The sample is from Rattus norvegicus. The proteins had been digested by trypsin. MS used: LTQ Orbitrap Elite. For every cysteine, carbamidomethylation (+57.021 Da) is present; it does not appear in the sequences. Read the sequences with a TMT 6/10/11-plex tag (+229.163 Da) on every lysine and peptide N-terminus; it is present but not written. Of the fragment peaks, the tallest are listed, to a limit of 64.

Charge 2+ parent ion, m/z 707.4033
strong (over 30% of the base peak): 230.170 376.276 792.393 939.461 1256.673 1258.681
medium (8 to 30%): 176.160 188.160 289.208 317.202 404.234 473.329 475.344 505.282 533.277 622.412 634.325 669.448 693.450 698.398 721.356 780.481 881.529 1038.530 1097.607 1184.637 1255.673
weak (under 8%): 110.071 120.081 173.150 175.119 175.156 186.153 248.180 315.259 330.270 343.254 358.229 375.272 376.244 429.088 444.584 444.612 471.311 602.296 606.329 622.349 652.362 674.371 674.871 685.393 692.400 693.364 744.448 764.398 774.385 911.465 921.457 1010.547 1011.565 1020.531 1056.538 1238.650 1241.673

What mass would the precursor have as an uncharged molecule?
1412.792 Da, i.e. (m/z − 1.00728) × 2.

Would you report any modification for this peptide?
The answer is no.

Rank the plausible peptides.
SSETSAFVK - very high

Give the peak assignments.
imm F at 120.081 | tag ion at 230.170 | a1 at 289.208 | b1 at 317.202 | y1 at 376.276 | b2 at 404.234 | y2 at 475.344 | a3 at 505.282 | b3 at 533.277 | a4 at 606.329 | y3 at 622.412 | b4 at 634.325 | a5 at 693.364 | y4 at 693.450 | precursor-18^2 at 698.398 | b5 at 721.356 | a6 at 764.398 | b6-18 at 774.385 | y5 at 780.481 | b6 at 792.393 | y6 at 881.529 | a7 at 911.465 | b7-18 at 921.457 | b7 at 939.461 | b8 at 1038.530 | y8 at 1097.607

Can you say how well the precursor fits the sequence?
Theoretical m/z = 707.4031, thus error = +0.3 ppm.